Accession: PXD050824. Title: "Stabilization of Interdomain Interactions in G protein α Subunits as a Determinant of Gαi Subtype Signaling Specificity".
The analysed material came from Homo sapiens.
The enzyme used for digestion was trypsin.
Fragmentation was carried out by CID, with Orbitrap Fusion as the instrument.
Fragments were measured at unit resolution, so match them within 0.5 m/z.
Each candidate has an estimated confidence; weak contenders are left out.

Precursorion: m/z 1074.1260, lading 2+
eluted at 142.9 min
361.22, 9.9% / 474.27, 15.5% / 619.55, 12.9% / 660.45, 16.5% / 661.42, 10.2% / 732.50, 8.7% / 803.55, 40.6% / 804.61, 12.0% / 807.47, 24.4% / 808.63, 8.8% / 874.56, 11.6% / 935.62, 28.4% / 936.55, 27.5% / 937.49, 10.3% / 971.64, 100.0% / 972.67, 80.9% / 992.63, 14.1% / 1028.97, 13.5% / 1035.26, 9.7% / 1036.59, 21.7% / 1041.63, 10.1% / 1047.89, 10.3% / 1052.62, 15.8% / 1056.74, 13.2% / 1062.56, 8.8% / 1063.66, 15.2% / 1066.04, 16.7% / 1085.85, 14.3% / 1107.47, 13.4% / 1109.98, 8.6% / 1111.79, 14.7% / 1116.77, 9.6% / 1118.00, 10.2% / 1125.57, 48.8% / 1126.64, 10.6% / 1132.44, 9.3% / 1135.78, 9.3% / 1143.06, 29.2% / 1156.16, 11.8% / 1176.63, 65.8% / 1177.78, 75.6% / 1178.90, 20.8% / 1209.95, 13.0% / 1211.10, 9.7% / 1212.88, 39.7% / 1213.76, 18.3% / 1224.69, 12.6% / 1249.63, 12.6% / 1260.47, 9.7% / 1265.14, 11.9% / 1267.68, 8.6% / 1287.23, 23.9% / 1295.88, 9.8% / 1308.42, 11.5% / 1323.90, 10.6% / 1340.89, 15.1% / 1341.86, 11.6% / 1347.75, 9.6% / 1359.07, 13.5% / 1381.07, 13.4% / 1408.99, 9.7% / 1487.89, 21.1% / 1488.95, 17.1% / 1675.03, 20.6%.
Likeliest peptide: [TMT6plex]-MLWFQGAIPAAIATAK[TMT6plex]
Conf.: 0.99
Not ruled out: none
Mods: a TMT 6/10/11-plex tag on the N-terminus and a TMT 6/10/11-plex tag on K16
Formula: C96[13C]8H165N21[15N]2O23S
Calculated mass: 2146.2378 Da
Share of listed intensity explained: 41%
Bond coverage: 12 of 15
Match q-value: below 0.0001
Taxon: Homo sapiens
Measured neutral mass: 2146.237 Da
Identified fragments:
| m/z | ion |
|---|---|
| 619.55 | y4 |
| 732.50 | y5 +I |
| 803.55 | y6 +A |
| 874.56 | y7 +A |
| 971.64 | y8 +P |
| 1212.88 | y11 +GAI |
| 1340.89 | y12 +Q |
| 1487.89 | y13 +F |
| 361.22 | b1 +[TMT6plex]-M |
| 474.27 | b2 +L |
| 660.45 | b3 +W |
| 807.47 | b4 +F |
| 935.62 | b5 +Q |
| 992.63 | b6 +G |
| 1063.66 | b7 +A |
| 1176.63 | b8 +I |
| 804.61 | y6 M+1 |
| 808.63 | b4 M+1 |
| 1213.76 | y11 M+1 |
| 1341.86 | y12 M+1 |
| 1488.95 | y13 M+1 |